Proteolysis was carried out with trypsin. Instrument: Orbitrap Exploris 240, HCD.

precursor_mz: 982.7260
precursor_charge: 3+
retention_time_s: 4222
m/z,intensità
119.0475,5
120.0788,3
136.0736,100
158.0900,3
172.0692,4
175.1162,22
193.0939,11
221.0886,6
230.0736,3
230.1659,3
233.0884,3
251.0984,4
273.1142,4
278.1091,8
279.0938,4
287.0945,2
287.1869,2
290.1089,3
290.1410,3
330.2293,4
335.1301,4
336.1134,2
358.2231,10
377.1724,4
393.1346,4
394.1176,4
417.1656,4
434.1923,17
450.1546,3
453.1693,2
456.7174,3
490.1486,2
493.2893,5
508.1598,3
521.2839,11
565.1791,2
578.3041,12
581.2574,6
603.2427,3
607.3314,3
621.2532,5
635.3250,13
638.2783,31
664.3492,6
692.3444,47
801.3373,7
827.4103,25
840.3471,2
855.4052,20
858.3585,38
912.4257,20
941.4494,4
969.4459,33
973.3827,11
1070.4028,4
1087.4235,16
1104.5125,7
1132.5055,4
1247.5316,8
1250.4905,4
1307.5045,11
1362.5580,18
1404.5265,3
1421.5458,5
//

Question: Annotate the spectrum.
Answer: 175.1162 [y1], 290.1410 [y2], 377.1724 [y3], 434.1923 [y4], 581.2574 [y5], 638.2783 [y6], 801.3373 [y7], 858.3585 [y8], 973.3827 [y9], 1087.4235 [y10], 1250.4905 [y11], 1307.5045 [y12], 1421.5458 [y13], 287.1869 [b1], 358.2231 [b2], 521.2839 [b3], 578.3041 [b4], 635.3250 [b5], 692.3444 [b6], 855.4052 [b7], 912.4257 [b8], 969.4459 [b9], 1132.5055 [b10], 1247.5316 [b11], 1362.5580 [b12], 158.0900 [y1-NH3], 273.1142 [y2-NH3], 417.1656 [y4-NH3], 621.2532 [y6-NH3], 840.3471 [y8-H2O], 1070.4028 [y10-NH3], 1404.5265 [y13-NH3], 330.2293 [a2], 493.2893 [a3], 607.3314 [a5], 664.3492 [a6], 827.4103 [a7], 941.4494 [a9], 1104.5125 [a10], 172.0692 [int NG], 193.0939 [int YG-CO], 221.0886 [int YG], 230.0736 [int ND], 251.0984 [int YD-CO], 278.1091 [int YN], 279.0938 [int YD], 287.0945 [int NDG], 335.1301 [int YNG], 336.1134 [int GYD], 393.1346 [int DYN], 394.1176 [int YDD], 450.1546 [int DYNG], 508.1598 [int DDYN], 120.0788 [F immonium], 136.0736 [Y immonium], 230.1659 [cleaved tag]

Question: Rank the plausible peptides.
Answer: [TMT6plex]-GAYGGGYGGYDDYNGYNDGYGFGSDR
Chance of being right: 99%
Alternative assignments: n/a

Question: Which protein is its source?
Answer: Heterogeneous nuclear ribonucleoprotein H (Hnrnph1, O35737), residues 234 to 259.

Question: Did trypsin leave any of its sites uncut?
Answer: Missed cleavages: none.